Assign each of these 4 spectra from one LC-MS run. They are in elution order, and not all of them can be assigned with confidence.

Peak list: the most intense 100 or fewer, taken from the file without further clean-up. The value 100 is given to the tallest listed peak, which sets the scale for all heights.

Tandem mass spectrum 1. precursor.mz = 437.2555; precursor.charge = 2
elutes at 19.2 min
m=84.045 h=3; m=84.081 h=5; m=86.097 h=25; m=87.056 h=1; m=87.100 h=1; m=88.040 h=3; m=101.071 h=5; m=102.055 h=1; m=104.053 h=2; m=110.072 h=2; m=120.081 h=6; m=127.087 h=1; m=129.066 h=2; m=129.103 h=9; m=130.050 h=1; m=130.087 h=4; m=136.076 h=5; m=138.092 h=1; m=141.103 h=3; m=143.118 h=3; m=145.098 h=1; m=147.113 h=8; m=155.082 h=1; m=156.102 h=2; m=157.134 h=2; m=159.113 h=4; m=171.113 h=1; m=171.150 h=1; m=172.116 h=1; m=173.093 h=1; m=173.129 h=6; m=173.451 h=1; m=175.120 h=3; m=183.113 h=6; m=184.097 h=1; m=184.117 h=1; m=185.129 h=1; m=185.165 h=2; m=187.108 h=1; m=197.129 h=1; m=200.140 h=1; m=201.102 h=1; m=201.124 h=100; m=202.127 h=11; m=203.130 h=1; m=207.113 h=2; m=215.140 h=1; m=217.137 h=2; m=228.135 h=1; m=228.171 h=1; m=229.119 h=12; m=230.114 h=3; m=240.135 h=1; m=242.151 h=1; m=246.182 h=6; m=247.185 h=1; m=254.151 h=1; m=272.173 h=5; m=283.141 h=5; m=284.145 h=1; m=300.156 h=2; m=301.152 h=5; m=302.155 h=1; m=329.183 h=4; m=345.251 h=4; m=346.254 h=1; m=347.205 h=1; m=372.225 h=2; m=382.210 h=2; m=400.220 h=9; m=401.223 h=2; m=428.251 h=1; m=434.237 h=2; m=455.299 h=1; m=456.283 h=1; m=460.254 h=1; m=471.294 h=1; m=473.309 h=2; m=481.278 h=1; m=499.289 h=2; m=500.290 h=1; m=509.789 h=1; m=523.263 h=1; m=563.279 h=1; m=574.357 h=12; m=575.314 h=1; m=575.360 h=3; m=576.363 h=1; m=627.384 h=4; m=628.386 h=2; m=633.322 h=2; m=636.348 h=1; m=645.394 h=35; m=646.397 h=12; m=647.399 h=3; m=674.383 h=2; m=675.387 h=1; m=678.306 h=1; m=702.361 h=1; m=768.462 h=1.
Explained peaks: -
Match: not identified

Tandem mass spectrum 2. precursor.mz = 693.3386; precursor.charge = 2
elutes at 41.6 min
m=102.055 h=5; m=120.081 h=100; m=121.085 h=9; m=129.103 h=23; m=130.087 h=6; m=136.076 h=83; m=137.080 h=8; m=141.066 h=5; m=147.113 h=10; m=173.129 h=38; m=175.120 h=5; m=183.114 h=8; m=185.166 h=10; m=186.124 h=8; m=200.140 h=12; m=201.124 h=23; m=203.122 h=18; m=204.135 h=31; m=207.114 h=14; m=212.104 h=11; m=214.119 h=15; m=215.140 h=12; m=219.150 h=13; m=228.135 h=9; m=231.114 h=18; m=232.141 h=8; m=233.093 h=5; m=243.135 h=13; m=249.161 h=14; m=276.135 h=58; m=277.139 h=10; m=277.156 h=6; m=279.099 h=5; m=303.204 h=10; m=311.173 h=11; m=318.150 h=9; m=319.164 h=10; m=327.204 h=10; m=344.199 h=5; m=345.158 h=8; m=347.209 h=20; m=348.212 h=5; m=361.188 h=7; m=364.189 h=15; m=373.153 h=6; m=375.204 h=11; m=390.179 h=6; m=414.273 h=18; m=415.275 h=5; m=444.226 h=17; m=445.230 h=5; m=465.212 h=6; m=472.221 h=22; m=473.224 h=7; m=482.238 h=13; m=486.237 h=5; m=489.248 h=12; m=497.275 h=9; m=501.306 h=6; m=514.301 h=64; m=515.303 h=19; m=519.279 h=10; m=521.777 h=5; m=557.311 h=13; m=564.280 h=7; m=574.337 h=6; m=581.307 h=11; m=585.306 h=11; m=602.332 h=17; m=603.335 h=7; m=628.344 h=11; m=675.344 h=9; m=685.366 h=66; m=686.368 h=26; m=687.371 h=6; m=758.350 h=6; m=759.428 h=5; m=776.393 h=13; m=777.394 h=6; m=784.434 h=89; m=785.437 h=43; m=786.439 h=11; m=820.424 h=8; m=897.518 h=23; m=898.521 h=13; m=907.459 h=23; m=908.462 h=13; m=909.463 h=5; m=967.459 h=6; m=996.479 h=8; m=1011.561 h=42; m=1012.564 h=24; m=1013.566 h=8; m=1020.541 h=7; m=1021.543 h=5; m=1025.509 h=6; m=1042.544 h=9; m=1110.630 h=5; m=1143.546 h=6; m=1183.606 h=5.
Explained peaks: imm. F (120.081), imm. Y (136.076), b2 (243.135), y8 (776.393), a2 (215.140), y7 (675.344), imm. F isotope (121.085), y2 (232.141), imm. Y isotope (137.080), y10 (996.479), y11 (1143.546), y8 isotope (777.394), y1 (175.120), imm. E (102.055)
Match: IEFGYTGGTIDGR, probability 70%
Probable co-eluting peptide: AGFVNIVGNPNVGK, charge 2, m/z 693.38; its peaks: y1 (147.113), y2 (204.135), b3 (276.135), y3 (303.204), b4 (375.204), b5 (489.248), y5 (514.301), b6 (602.332), y6 (628.344), y7 (685.366), y8 (784.434), y9 (897.518), y10 (1011.561), y11 (1110.630)

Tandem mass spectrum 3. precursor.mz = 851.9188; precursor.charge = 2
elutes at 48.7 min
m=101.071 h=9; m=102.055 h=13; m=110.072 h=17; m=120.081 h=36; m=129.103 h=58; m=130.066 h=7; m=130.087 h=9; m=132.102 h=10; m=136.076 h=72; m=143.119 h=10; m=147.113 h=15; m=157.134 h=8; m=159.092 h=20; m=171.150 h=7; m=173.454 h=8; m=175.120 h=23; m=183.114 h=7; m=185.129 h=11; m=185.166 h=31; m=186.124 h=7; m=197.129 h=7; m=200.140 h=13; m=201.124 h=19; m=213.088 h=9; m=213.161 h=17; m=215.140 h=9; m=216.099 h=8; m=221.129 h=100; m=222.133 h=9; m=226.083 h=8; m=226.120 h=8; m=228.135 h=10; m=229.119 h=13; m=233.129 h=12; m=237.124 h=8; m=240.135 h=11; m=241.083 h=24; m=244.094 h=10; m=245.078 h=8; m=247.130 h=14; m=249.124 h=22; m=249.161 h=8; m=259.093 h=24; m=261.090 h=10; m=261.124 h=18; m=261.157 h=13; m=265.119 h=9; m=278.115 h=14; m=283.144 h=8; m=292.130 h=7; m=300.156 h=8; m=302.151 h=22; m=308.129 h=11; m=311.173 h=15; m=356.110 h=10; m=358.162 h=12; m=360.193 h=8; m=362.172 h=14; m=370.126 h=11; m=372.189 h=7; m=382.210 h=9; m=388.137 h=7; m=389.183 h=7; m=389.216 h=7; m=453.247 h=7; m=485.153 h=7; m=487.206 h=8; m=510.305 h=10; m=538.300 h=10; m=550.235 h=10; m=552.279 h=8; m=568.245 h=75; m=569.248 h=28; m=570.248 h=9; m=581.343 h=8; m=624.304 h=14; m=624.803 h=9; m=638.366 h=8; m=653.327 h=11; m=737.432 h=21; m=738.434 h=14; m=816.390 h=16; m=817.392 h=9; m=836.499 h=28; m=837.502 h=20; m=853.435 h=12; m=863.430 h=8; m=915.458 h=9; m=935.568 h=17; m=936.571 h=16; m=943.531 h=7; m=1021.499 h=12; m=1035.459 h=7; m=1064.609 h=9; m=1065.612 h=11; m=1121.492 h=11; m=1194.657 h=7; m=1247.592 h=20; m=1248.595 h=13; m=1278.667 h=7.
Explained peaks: a2 (185.166), y1 (175.120), y11 (1247.592), b2 (213.161), y11^2+ (624.304), imm. E (102.055), y11 isotope (1248.595), y9 (1021.499), y11^2+ isotope (624.803), y7 (863.430)
Match: LVENPEGTMESEVLR, probability 70%

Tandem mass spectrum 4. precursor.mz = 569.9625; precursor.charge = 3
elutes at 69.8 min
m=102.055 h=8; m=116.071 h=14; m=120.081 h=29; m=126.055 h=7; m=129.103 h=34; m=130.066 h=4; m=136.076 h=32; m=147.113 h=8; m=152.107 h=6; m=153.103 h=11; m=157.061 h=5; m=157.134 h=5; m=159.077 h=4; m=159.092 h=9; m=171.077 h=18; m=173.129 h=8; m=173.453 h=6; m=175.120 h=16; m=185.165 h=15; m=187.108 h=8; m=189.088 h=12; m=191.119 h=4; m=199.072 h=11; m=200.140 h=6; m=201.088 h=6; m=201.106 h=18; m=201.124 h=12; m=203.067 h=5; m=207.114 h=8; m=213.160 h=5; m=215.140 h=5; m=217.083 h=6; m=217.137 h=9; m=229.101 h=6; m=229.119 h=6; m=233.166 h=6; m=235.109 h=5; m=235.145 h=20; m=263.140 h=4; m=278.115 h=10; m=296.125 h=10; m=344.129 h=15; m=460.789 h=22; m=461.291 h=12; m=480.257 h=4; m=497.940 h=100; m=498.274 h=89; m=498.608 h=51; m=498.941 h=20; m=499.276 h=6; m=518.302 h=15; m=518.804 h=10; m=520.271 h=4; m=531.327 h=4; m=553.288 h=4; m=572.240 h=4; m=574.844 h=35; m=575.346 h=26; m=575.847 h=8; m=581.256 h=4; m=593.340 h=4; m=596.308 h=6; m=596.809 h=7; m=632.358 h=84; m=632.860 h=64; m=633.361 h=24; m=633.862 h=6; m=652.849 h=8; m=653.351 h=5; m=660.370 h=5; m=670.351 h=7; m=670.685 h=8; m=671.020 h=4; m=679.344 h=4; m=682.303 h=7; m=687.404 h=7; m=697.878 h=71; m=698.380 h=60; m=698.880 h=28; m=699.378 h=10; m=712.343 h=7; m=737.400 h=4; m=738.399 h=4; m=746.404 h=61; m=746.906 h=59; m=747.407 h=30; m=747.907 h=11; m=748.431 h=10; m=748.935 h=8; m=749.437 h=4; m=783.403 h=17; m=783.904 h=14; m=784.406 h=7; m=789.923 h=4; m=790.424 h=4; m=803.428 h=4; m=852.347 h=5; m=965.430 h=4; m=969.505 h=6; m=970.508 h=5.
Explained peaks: y12^3+ (497.940), y12^3+ isotope (498.274), y10^2+ (632.358), y11^2+ (697.878), y10^2+ isotope (632.860), y12^2+ (746.404), y11^2+ isotope (698.380), y12^2+ isotope (746.906), y12^3+ 2nd isotope (498.608), y9^2+ (574.844), imm. Y (136.076), y12^2+ 2nd isotope (747.407), y11^2+ 2nd isotope (698.880), y9^2+ isotope (575.346), y10^2+ 2nd isotope (633.361), y7^2+ (460.789), y12^3+ 3rd isotope (498.941), y1 (175.120), y8^2+ (518.302), int. PMD (344.129), a2 (189.088), y7^2+ isotope (461.291), y12^2+ 3rd isotope (747.907), b2-H2O (199.072), b3-H2O (296.125), y11^2+ 3rd isotope (699.378), y8^2+ isotope (518.804), a1 (102.055), y9^2+ 2nd isotope (575.847), y10^2+ 3rd isotope (633.862), b2 (217.083), y12-H2O^2+ (737.400), int. PMDLD (572.240), y13^2+ (789.923), y13^2+ isotope (790.424)
Match: ESPMDLDYISLLRR, probability 99%
Modified residues: none | Precursor mass error: -0.3 ppm | Cleavages seen: 8 of 13 | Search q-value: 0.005

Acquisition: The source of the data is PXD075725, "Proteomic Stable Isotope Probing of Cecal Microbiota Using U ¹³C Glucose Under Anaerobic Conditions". Conditions of this sample: organism: mouse cecal microbiota; treatment: 100% U-13C glucose labelling; medium: deoxygenated M9 medium with 0.3 g/L sodium thioglycolate; setting: anaerobic incubation. Digested with trypsin. Instrument used: Orbitrap Fusion Lumos. Fragmentation used: HCD.